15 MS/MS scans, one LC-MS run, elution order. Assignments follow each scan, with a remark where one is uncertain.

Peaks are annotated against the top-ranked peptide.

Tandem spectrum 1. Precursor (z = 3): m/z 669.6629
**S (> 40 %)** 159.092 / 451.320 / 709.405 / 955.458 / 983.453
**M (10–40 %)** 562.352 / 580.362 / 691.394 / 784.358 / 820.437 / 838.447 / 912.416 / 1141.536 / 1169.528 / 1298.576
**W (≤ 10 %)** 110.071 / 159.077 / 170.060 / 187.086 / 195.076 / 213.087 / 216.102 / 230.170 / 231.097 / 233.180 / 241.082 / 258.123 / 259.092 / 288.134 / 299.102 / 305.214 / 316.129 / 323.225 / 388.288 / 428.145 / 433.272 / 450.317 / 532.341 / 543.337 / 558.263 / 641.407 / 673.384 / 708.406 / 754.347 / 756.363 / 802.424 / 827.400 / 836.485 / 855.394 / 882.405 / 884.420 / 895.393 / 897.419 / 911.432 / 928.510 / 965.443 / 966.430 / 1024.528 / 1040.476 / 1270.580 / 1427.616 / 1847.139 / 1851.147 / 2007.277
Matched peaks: none made
Suggested sequence: none found

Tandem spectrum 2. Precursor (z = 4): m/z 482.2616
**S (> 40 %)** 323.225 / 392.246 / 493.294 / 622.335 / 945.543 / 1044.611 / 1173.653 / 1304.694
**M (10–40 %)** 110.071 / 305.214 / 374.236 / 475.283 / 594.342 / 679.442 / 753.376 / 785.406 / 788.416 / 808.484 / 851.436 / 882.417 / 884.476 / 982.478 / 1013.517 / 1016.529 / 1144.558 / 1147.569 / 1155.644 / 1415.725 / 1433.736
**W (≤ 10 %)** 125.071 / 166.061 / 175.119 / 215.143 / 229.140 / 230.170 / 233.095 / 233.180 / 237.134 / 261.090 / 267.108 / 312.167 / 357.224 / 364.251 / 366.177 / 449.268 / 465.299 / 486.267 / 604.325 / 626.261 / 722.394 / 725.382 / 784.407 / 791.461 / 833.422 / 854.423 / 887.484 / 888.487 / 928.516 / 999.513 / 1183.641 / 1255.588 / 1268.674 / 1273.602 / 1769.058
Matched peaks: none made
Suggested sequence: unassigned

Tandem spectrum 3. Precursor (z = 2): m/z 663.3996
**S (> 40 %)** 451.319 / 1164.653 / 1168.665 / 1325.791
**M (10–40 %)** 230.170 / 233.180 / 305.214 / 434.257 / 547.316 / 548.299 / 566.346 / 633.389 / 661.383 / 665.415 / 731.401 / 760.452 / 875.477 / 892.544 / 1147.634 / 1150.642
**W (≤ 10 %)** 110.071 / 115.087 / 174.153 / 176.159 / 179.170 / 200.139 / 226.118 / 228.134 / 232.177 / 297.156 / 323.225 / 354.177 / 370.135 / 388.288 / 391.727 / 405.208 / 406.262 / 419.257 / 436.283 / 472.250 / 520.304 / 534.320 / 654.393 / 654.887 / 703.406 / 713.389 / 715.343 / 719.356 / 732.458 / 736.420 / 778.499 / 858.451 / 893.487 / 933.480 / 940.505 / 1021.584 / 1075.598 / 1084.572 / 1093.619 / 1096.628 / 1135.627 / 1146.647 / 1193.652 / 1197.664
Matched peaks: none made
Suggested sequence: none found

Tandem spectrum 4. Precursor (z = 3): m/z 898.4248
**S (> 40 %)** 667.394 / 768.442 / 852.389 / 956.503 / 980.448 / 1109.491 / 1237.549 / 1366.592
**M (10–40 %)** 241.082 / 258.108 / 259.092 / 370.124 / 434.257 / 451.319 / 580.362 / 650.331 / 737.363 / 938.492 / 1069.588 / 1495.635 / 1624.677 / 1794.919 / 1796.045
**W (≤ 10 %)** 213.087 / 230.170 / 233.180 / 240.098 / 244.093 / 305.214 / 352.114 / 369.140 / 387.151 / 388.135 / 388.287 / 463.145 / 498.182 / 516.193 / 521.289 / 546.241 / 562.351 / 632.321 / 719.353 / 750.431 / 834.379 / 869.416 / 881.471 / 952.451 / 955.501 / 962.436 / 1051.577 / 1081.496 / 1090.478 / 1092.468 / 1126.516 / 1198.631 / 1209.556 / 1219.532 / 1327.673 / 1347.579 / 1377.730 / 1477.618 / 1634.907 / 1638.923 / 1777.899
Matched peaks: none made
Suggested sequence: unknown

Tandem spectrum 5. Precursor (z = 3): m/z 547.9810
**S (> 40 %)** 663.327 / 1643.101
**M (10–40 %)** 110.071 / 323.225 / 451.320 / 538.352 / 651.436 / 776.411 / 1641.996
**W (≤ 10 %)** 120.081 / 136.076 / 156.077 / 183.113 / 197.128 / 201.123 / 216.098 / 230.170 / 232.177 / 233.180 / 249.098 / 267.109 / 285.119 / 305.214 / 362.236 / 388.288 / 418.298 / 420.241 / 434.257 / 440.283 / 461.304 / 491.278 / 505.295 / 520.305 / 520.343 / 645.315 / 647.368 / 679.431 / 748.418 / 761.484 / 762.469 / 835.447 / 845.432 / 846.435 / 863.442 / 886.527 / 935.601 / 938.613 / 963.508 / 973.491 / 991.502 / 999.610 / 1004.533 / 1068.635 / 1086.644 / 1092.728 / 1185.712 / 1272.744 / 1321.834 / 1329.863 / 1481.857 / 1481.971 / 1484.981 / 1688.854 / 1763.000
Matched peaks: 305.214 -> tag ion; 362.236 -> b1; 451.320 -> y1; 491.278 -> b2; 520.305 -> a3; 520.343 -> y2-H2O; 538.352 -> y2; 645.315 -> b4-H2O; 651.436 -> y3; 663.327 -> b4; 748.418 -> a5; 761.484 -> y4-H2O; 762.469 -> y4-NH3; 776.411 -> b5; 835.447 -> a6; 845.432 -> b6-H2O; 863.442 -> b6; 963.508 -> a7; 973.491 -> b7-H2O; 991.502 -> b7
Suggested sequence: [TMTpro]-GEGDLSQLSK[TMTpro]
Posterior probability: 0.99
Could also be: none in contention
Monoisotopic mass: 1640.9230 Da; Explained intensity: 42%; Species: Rattus norvegicus

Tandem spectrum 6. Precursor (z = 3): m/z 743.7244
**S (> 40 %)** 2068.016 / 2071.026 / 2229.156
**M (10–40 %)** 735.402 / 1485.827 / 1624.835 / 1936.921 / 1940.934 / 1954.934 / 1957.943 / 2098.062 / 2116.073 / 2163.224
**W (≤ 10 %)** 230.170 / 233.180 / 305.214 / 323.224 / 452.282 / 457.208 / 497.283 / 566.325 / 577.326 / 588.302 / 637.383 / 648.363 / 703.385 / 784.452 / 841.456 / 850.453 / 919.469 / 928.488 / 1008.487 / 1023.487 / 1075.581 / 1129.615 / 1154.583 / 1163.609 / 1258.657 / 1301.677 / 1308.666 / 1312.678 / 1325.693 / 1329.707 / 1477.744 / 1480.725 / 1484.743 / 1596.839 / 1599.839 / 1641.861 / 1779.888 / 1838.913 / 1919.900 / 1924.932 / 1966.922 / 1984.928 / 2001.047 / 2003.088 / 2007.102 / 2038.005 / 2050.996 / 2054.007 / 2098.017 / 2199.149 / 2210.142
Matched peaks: 305.214 -> tag ion; 577.326 -> b3; 588.302 -> y5; 648.363 -> b4; 735.402 -> b5; 841.456 -> y7; 928.488 -> y8; 1075.581 -> b8; 1154.583 -> y10; 1301.677 -> b10; 1477.744 -> y13-NH3; 1624.835 -> b13-NH3; 1641.861 -> b13; 2098.062 -> b17; 2229.156 -> parent
Suggested sequence: [TMTpro]-SGQASPSRPESPRPPFDL
Posterior probability: 0.99
Could also be: none in contention
Monoisotopic mass: 2228.1510 Da; Explained intensity: 36%; Species: Rattus norvegicus

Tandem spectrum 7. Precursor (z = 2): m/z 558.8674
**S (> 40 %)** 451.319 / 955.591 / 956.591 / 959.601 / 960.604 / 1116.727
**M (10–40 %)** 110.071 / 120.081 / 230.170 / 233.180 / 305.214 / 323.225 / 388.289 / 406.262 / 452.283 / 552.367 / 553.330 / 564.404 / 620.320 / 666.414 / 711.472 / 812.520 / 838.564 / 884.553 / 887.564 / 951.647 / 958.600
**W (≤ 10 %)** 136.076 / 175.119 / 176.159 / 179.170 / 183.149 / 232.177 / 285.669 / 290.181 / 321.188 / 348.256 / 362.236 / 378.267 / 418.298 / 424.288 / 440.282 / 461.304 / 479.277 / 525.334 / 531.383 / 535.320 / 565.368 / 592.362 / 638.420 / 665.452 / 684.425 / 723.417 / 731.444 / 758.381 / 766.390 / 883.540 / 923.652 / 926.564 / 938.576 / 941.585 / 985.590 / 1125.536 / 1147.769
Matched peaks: none made
Suggested sequence: unknown

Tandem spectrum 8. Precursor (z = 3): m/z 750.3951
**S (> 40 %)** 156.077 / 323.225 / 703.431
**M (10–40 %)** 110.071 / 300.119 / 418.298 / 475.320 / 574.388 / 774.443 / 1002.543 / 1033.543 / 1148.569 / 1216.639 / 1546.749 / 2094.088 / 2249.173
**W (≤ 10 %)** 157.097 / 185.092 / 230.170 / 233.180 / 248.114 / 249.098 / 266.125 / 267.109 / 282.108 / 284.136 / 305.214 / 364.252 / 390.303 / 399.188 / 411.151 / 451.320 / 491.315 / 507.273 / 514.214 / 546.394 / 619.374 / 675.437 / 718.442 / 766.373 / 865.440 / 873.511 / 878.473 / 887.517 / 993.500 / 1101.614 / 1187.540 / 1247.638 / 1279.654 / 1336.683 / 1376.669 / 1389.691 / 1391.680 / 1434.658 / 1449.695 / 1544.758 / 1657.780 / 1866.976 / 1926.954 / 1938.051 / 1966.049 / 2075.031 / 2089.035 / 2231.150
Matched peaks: none made
Suggested sequence: unassigned

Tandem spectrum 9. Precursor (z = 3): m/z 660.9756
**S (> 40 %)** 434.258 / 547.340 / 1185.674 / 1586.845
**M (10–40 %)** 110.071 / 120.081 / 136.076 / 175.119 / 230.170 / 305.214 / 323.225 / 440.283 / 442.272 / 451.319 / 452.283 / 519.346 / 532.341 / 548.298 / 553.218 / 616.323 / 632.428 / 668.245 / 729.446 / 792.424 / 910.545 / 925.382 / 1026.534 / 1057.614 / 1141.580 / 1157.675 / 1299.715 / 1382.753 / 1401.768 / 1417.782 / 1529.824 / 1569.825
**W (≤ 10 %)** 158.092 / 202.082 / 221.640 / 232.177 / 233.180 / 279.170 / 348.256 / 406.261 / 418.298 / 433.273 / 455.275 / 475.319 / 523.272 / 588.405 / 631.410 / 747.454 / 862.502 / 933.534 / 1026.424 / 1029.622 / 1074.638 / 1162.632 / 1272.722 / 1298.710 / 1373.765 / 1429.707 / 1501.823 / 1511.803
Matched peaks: none made
Suggested sequence: no confident match

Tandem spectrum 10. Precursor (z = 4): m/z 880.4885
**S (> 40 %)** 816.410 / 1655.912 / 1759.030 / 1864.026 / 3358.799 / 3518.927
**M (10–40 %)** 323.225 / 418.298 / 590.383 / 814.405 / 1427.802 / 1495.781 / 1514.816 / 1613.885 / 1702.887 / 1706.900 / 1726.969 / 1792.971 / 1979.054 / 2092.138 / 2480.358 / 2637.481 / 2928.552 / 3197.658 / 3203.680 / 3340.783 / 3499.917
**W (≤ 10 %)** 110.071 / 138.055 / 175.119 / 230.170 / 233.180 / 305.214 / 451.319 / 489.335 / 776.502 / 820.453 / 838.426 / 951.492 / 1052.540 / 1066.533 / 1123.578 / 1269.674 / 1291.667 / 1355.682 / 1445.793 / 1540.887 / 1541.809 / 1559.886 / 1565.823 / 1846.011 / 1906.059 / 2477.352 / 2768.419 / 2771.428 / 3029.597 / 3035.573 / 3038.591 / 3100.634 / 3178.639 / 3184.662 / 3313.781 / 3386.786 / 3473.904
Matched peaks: none made
Suggested sequence: unknown

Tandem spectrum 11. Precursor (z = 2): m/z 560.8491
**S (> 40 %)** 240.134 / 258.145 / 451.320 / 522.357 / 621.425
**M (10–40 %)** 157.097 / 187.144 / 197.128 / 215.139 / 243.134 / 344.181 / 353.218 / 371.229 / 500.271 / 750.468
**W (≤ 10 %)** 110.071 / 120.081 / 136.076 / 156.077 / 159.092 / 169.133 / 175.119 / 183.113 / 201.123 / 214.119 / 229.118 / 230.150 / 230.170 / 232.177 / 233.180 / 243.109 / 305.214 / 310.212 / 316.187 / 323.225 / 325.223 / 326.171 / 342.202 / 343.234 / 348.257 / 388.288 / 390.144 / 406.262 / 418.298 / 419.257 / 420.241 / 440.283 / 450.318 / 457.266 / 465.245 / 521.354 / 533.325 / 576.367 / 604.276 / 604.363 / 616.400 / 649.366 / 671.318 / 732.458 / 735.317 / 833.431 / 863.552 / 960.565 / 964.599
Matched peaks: none made
Suggested sequence: no reliable match

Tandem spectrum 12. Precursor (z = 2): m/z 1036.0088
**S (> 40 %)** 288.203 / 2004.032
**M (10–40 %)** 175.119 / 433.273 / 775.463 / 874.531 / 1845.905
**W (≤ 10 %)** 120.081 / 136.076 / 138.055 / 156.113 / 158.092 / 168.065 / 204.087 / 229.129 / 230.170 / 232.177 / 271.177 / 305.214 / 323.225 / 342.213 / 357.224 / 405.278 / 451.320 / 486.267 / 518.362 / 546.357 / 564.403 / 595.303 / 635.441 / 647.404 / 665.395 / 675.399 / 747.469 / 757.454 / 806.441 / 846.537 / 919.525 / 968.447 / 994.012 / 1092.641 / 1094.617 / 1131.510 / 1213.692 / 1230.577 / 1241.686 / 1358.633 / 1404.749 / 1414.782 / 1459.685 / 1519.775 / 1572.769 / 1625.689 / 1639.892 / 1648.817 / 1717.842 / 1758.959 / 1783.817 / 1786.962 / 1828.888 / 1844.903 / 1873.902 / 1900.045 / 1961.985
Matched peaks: none made
Suggested sequence: no confident match

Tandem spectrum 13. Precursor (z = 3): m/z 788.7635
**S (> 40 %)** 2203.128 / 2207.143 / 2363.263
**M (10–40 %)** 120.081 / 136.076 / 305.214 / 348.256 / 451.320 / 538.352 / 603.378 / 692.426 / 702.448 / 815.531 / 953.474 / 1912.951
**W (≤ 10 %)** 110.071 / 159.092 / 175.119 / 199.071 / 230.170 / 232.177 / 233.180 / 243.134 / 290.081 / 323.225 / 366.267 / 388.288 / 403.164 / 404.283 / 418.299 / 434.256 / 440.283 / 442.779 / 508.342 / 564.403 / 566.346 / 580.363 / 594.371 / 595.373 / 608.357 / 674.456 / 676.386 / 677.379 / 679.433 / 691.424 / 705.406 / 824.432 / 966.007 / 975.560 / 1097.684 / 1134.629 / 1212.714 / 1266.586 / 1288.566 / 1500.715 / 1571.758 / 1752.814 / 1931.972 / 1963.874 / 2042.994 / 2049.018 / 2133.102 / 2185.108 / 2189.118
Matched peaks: none made
Suggested sequence: not identified

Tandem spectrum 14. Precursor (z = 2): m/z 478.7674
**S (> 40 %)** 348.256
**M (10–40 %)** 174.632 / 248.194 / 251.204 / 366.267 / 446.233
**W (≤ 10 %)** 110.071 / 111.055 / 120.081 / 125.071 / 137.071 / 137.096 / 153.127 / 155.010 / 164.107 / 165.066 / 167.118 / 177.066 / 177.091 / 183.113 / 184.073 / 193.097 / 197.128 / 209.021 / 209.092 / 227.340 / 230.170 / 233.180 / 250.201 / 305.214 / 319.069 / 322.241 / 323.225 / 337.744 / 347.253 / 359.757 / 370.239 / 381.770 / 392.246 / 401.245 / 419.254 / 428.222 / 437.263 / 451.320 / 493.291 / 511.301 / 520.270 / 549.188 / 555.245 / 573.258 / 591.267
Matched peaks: none made
Suggested sequence: no reliable match

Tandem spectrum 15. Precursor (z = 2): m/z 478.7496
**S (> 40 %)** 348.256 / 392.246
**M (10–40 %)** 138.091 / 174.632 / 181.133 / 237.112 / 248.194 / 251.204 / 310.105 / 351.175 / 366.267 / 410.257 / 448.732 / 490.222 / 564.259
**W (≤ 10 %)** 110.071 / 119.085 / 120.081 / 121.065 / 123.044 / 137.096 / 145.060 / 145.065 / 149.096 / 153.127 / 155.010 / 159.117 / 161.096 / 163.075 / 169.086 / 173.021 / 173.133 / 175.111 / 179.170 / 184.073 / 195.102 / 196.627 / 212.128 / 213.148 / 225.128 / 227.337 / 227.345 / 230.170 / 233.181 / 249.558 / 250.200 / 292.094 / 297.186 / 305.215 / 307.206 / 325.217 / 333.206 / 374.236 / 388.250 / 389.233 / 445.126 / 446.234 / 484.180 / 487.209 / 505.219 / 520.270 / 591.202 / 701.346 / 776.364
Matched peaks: none made
Suggested sequence: unassigned

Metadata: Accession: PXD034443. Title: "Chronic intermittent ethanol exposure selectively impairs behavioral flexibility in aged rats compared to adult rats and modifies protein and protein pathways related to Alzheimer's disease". Material from Rattus norvegicus was analysed. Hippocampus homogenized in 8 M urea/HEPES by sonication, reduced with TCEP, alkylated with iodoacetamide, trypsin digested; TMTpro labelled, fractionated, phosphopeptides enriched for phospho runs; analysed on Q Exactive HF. The sample: material: hippocampus; time: aged (70 weeks old at start); tmt mix: ethanol gavage and water gavage rats; fraction: 22. The digest was prepared with trypsin. Analysis was carried out on Q Exactive HF.